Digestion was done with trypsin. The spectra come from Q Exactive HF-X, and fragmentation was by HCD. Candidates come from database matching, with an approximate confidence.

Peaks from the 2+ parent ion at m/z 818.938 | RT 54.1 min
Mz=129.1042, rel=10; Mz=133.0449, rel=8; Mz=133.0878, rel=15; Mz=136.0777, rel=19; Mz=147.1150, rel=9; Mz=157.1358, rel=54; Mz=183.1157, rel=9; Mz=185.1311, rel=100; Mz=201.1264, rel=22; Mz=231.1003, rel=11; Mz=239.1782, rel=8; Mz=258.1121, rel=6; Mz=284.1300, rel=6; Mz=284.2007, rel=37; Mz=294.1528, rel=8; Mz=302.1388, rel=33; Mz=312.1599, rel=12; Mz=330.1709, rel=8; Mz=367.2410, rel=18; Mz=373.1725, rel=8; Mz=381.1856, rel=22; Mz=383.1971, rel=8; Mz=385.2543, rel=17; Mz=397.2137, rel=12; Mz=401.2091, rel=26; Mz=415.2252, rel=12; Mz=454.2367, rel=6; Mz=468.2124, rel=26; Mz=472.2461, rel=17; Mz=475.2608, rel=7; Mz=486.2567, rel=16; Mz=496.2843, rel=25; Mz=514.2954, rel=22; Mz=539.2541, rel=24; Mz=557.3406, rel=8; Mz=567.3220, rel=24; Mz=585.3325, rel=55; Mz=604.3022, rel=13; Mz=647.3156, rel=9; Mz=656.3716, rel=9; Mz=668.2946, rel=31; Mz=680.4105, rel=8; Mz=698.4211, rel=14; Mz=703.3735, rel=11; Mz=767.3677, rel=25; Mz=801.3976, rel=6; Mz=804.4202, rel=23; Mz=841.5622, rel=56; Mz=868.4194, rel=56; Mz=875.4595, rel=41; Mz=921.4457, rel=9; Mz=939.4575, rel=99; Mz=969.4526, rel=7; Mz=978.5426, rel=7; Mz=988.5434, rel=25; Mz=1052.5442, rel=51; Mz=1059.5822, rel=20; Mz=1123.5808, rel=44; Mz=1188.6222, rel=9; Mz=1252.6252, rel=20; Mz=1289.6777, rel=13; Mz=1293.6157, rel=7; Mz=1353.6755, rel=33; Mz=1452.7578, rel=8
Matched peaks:
y1 +K 147.1150
y2 +M(ox) 294.1528
y3 +S 381.1856
y5 +AS 539.2541
y6 +E 668.2946
y7 +V 767.3677
y8 +T 868.4194
y9 +A 939.4575
y10 +I 1052.5442
y11 +A 1123.5808
y12 +E 1252.6252
y13 +T 1353.6755
y14 +V 1452.7578
b2 +AI 185.1311
b3 +V 284.2007
b4 +T 385.2543
b5 +E 514.2954
b6 +A 585.3325
b7 +I 698.4211
y1-H2O 129.1042
y5-CH4SO 475.2608
y6-CH4SO 604.3022
y7-CH4SO 703.3735
y8-CH4SO 804.4202
y9-CH4SO 875.4595
y9-H2O 921.4457
y10-CH4SO 988.5434
y11-CH4SO 1059.5822
y12-CH4SO 1188.6222
y13-CH4SO 1289.6777
b4-H2O 367.2410
b5-H2O 496.2843
b6-H2O 567.3220
b7-H2O 680.4105
a2 157.1358
a6 557.3406
int. VT-H2O 183.1157
int. VT 201.1264
int. TE 231.1003
int. TEA-H2O 284.1300
int. TEA 302.1388
int. VTE-H2O 312.1599
int. VTE 330.1709
int. VTEA 401.2091
int. TEAI 415.2252
Proposed peptide: AIVTEAIATVEASSM(ox)K
Est. probability: 99%
Chemical formula: C69H121N17O26S | Explained intensity: 82% | Bond coverage: 13 of 15 | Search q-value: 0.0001 | Protein match: Aspartyl-tRNA amidotransferase (CKN69_09715, A0A2R7ZZX7) | Protein positions: 101-116 | Taxon: Carnobacterium divergens | Order not fixed by the main ion series: A1-I2, A12-S13